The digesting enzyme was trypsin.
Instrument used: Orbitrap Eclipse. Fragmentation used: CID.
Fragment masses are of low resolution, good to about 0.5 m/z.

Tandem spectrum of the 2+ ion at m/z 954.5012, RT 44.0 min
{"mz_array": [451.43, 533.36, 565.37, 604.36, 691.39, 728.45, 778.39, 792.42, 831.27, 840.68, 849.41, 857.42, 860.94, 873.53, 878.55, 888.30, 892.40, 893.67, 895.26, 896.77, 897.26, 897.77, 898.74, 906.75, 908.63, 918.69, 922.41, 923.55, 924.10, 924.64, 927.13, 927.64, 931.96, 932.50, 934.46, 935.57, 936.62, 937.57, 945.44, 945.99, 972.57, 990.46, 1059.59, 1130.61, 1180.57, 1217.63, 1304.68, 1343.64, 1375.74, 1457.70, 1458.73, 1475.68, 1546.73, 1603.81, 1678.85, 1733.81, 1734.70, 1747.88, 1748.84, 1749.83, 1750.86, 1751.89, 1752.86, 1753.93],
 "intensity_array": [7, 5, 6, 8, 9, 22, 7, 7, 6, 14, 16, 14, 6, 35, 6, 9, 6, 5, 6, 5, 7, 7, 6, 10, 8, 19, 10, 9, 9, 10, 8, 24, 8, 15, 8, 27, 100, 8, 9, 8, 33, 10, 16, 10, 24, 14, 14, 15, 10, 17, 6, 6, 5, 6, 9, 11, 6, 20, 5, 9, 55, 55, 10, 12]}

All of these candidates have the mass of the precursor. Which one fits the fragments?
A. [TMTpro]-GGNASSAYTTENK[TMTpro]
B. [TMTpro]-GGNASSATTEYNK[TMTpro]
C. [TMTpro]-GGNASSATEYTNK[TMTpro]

[TMTpro]-GGNASSATTEYNK[TMTpro] (B). Matched b and y ions by option: 16 for A, 18 for B and 15 for C.

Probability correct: 99%
What each peak is: y1+ +K[TMTpro] = 451.43, y2+ +N = 565.37, y3+ +Y = 728.45, y4+ +E = 857.42, y6+ +TT = 1059.59, y7+ +A = 1130.61, y8+ +S = 1217.63, y9+ +S = 1304.68, y10+ +A = 1375.74, y12+ +GN = 1546.73, b3+ +[TMTpro]-GGN = 533.36, b4+ +A = 604.36, b5+ +S = 691.39, b6+ +S = 778.39, b7+ +A = 849.41, b10+ +TTE = 1180.57, b11+ +Y = 1343.64, b12+ +N = 1457.70, b8-H2O+ = 932.50, precursor-H2O++ = 945.44, b12+ isotope = 1458.73